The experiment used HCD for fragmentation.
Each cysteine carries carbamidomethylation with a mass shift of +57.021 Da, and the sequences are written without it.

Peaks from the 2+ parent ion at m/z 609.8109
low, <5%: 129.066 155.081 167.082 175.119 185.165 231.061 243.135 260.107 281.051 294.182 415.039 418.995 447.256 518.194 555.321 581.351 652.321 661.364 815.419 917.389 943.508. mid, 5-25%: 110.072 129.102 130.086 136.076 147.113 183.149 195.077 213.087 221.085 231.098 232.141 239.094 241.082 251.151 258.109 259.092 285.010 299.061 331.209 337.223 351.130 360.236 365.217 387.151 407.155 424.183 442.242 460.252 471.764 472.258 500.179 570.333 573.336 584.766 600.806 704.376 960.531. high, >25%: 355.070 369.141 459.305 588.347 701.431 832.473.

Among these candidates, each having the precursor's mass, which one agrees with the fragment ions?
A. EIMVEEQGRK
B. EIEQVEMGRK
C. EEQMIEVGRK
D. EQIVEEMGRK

Answer: C
How many b and y ions match? 3 for A, 3 for B, 10 for C and 3 for D.

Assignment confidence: confident
Explained peaks: 147.113 -> y1 +K, 360.236 -> y3 +GR, 459.305 -> y4 +V, 588.347 -> y5 +E, 701.431 -> y6 +I, 832.473 -> y7 +M, 960.531 -> y8 +Q, 259.092 -> b2 +EE, 387.151 -> b3 +Q, 518.194 -> b4 +M, 129.102 -> y1-18, 130.086 -> y1-17, 570.333 -> y5-18, 943.508 -> y8-17, 471.764 -> y8-18(2+), 472.258 -> y8-17(2+), 241.082 -> b2-18, 369.141 -> b3-18, 500.179 -> b4-18, 231.098 -> a2, 600.806 -> precursor-18(2+), 243.135 -> internal-IE, 258.109 -> internal-EQ, 260.107 -> internal-QM, 442.242 -> internal-EVGR